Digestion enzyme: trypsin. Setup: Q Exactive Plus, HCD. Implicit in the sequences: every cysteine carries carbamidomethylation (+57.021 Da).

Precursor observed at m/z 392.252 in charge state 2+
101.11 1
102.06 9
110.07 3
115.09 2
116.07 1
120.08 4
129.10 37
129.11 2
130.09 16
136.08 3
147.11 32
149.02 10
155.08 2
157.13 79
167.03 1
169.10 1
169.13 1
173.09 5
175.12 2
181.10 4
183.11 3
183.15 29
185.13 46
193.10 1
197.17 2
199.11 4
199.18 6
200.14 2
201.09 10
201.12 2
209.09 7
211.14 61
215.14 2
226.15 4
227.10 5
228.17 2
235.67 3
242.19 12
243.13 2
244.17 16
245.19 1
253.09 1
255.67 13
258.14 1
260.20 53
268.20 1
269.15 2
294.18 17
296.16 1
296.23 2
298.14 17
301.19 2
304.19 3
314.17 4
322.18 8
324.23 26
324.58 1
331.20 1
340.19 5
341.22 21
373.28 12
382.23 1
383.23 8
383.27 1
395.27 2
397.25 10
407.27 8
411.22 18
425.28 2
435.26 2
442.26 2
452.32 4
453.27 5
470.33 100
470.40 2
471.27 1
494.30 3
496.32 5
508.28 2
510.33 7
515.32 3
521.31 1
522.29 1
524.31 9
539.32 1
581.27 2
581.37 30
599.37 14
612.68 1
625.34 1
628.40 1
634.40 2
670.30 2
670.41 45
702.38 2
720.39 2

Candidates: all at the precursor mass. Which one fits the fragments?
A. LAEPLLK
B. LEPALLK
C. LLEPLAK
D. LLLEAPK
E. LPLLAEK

(A)
Matching b and y ions: 11 for A, 8 for B, 3 for C, 3 for D and 4 for E.

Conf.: firm
Labelled peaks: y1 = 147.11, y2 = 260.20, y3 = 373.28, y4 = 470.33, y4++ = 235.67, y5 = 599.37, y6 = 670.41, b2 = 185.13, b3 = 314.17, b4 = 411.22, b5 = 524.31, y1-H2O = 129.10, y1-NH3 = 130.09, y2-H2O = 242.19, y4-H2O = 452.32, y5-H2O = 581.37, b3-H2O = 296.16, a2 = 157.13, a4 = 383.23, internal AE-CO = 173.09, internal PL-CO = 183.15, internal EP-CO = 199.11, internal AE = 201.09, internal EP-H2O = 209.09, internal PL = 211.14, internal EP = 227.10, internal AEP = 298.14, internal EPL-H2O = 322.18, internal PLL = 324.23, internal EPL = 340.19, internal EPLL = 453.27, imm K = 101.11, imm E = 102.06